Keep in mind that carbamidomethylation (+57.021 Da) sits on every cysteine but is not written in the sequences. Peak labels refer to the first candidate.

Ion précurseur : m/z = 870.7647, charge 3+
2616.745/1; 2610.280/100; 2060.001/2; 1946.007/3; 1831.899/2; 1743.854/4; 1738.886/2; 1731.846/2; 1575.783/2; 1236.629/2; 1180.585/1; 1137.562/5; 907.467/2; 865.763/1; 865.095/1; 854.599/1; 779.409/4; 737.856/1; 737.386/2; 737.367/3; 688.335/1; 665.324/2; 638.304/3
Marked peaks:
y7 779.409
y8 907.467
y10 1137.562
y11 1236.629
y21++ 1180.585
b6 665.324
b11++ 638.304
b13++ 737.367
b16 1831.899
b18 2060.001
precursor-NH3+++ 865.095
precursor 2610.280
Leading candidate: HLDGIEHTKEDVVTEQIDFSAAR [0.90]
Modifications: none; Chemical formula: C112H176N32O40; Bond coverage: 8 of 22; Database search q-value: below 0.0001; Neutral mass: 2609.272 Da; Order not shown by the fragments: H1-L2, D3-E6, H7-D11, T14-E15, I17-D18, F19-R23

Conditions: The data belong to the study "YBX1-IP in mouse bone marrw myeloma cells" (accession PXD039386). The sample was taken from Mus musculus. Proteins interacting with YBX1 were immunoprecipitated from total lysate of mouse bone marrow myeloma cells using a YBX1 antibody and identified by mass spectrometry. Sample details: material: bone marrow myeloma cells; treatment: immunoprecipitation with anti-YBX1 antibody; extract: YBX1 immunoprecipitate, in-gel trypsin digest. The sample was digested using trypsin. The instrument in this experiment was Q Exactive HF; ions were fragmented by CID.